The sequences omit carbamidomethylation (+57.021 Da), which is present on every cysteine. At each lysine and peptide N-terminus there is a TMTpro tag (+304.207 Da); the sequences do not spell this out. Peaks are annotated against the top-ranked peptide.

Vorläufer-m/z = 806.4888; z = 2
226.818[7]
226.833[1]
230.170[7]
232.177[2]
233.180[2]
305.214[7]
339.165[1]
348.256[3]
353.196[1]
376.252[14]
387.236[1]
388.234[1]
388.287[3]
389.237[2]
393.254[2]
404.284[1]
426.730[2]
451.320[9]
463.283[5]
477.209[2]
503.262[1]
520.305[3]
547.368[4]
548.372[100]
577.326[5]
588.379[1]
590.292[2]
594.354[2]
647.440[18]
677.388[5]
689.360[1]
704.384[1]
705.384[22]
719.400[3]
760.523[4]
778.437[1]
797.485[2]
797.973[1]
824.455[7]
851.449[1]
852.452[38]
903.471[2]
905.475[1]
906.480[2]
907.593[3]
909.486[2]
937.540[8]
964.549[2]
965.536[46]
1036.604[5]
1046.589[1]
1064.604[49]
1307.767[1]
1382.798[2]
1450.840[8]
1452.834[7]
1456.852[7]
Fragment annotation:
y1 +K 451.320
y2 +P 548.372
y3 +V 647.440
y4 +I 760.523
y5 +F 907.593
b1 +A 376.252
b2 +S 463.283
b3 +G 520.305
b4 +G 577.326
b5 +Q 705.384
b6 +F 852.452
b7 +I 965.536
b8 +V 1064.604
b8-H2O 1046.589
a1 348.256
a5 677.388
a6 824.455
a7 937.540
a8 1036.604
p-H2O²⁺ 797.485
p-NH3²⁺ 797.973
whole tag 305.214
Possible peptides:
1. ASGGQFIVPK - 99%
Modified residues: only the fixed ones
Elemental formula: C62[13C]14H124N14[15N]4O19
Calculated monoisotopic mass: 1610.9641 Da
Bond coverage: 9 of 9
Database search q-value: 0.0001
Organism: Bdellovibrio bacteriovorus
Measured neutral mass: 1610.963 Da

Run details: organism=Bdellovibrio bacteriovorus HD100. Sample details: strain: HD100 and K-12 MG1655; material: cell pellet; genotype: wild type; medium: Ca/HEPES buffer. Proteins were digested with trypsin. Measured on Orbitrap Fusion Lumos.